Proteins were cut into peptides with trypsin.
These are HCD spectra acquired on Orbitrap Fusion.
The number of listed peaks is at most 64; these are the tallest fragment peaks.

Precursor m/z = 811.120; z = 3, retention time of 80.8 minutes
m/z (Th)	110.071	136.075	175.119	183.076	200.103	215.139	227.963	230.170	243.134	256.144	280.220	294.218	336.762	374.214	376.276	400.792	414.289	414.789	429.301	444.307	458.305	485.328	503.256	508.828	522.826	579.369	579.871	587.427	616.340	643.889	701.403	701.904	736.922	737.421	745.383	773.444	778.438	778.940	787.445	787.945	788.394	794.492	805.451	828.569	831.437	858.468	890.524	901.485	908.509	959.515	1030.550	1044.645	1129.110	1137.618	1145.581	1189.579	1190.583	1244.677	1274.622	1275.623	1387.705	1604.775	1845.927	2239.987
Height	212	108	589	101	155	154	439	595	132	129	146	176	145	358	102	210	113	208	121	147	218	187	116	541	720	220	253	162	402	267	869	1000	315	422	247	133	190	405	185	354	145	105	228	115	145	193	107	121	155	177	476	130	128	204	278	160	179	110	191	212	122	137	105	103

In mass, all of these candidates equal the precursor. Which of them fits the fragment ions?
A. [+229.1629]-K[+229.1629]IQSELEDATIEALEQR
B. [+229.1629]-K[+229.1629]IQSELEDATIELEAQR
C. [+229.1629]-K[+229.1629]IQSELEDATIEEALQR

B: [+229.1629]-K[+229.1629]IQSELEDATIELEAQR. b and y ions with a match: 23 for A, 25 for B and 23 for C.

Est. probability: 99%
Labelled peaks:
| m/z | ion |
|---|---|
| 175.12 | y1 |
| 200.10 | internal AQ |
| 215.14 | internal TI |
| 230.17 | intact tag |
| 243.13 | internal EL |
| 294.22 | b1 2+ |
| 374.21 | y3 |
| 414.79 | b3 2+ |
| 458.31 | b4 2+ |
| 503.26 | y4 |
| 522.83 | b5 2+ |
| 579.37 | b6 2+ |
| 579.87 | b6 2+ M+1 |
| 587.43 | b1 |
| 616.34 | y5 |
| 643.89 | b7 2+ |
| 701.40 | b8 2+ |
| 701.90 | b8 2+ M+1 |
| 736.92 | b9 2+ |
| 737.42 | b9 2+ M+1 |
| 745.38 | y6 |
| 778.44 | b10-H2O 2+ |
| 787.45 | b10 2+ |
| 805.45 | prec-NH3 3+ |
| 828.57 | b3 |
| 858.47 | y7 |
| 908.51 | b12 2+ |
| 959.52 | y8 |
| 1030.55 | y9 |
| 1044.65 | b5 |
| 1129.11 | b16 2+ |
| 1145.58 | y10 |
| 1274.62 | y11 |
| 1275.62 | y11 M+1 |
| 1387.71 | y12 |